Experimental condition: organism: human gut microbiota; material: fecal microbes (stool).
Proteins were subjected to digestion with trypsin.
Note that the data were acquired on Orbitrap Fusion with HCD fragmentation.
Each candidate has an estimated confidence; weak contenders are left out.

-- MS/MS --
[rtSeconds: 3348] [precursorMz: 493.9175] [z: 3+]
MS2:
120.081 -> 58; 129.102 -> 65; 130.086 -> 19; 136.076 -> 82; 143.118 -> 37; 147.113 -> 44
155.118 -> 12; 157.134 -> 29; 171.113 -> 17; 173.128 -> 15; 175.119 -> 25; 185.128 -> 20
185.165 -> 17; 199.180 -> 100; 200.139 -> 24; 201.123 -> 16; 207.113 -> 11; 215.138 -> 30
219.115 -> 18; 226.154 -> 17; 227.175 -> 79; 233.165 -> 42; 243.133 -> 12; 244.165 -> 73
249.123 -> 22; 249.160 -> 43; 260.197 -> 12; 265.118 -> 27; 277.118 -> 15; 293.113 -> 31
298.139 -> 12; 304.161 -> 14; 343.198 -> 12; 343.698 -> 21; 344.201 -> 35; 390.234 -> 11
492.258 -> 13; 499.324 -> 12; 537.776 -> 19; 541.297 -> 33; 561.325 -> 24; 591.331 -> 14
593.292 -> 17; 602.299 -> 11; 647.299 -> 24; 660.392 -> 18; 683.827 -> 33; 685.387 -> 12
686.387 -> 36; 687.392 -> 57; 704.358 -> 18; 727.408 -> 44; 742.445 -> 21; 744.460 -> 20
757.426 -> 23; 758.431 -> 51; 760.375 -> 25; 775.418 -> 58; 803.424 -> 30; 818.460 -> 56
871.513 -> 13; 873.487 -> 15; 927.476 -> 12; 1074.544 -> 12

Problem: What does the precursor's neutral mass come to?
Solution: Neutral mass = 3 × (m/z − 1.00728) = 1478.731 Da.

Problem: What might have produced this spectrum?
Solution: IYEFEEKPAEPK, 99%

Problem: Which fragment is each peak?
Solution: {"F immonium": 120.081, "y(1)-H2O+": 129.102, "y(1)-NH3+": 130.086, "Y immonium": 136.076, "y(1)+": 147.113, "y(2)-H2O+": 226.154, "y(2)+": 244.165, "a(2)+": 249.160, "int PAE": 298.139, "y(9)++": 537.776, "y(5)+": 541.297, "y(10)-H2O++": 593.292, "y(10)++": 602.299, "y(11)++": 683.827, "y(8)+": 927.476, "y(9)+": 1074.544}